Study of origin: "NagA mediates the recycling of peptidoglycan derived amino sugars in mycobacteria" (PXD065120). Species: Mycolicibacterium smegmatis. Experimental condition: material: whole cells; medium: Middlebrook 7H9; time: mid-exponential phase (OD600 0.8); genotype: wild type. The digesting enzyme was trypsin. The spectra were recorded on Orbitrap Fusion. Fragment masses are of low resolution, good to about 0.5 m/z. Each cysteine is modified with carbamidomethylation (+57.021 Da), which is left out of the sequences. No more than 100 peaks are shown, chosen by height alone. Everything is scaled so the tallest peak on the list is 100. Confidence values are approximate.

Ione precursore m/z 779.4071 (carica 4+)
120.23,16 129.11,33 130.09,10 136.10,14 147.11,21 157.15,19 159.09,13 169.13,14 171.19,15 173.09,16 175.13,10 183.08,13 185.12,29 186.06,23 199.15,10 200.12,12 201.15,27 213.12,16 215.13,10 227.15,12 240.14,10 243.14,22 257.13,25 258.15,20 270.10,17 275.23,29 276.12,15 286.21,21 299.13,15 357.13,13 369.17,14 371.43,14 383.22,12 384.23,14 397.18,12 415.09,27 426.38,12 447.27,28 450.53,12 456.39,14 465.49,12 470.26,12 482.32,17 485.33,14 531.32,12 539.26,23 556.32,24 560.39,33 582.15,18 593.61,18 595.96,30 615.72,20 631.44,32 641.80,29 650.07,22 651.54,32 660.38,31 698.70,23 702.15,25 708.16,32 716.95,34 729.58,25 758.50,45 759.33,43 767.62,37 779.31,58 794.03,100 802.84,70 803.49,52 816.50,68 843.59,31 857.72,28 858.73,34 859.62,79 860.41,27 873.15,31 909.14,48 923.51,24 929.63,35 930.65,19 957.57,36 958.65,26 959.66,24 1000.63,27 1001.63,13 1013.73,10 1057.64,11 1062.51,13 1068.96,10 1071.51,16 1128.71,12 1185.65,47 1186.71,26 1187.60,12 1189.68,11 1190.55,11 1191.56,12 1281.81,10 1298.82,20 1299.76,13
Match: GDIEIEGHHTVEDTAIVLGQALGQALGDKK [99%]
Modified residues: none
Formula: C134H220N38O47
Theoretical neutral mass: 3113.5993 Da
Mass error: -0.0 ppm
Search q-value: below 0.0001
Protein: Imidazoleglycerol-phosphate dehydratase (hisB, A0QX83)
Protein positions: 62-91
Species: Mycolicibacterium smegmatis
Observed mass: 3113.599 Da
Residues whose order the peaks leave open: G1-D2, E4-H8, H9-T10, V11-D13, G23-Q24, G27-D28
Marked peaks:
147.11,y1
275.23,y2
447.27,y4
560.39,y5
631.44,y6
816.50,y8
929.63,y9
465.49,y9++
1000.63,y10
1128.71,y11
1185.65,y12
593.61,y12++
1298.82,y13
650.07,y13++
1013.73,y20++
173.09,b2
286.21,b3
426.38,b8++
716.95,b13++
767.62,b14++
802.84,b15++
859.62,b16++
909.14,b17++
129.11,y1-H2O
397.18,b4-H2O
1071.51,b10-H2O
794.03,b15-H2O++
930.65,y9 M+1
1001.63,y10 M+1
1186.71,y12 M+1
1299.76,y13 M+1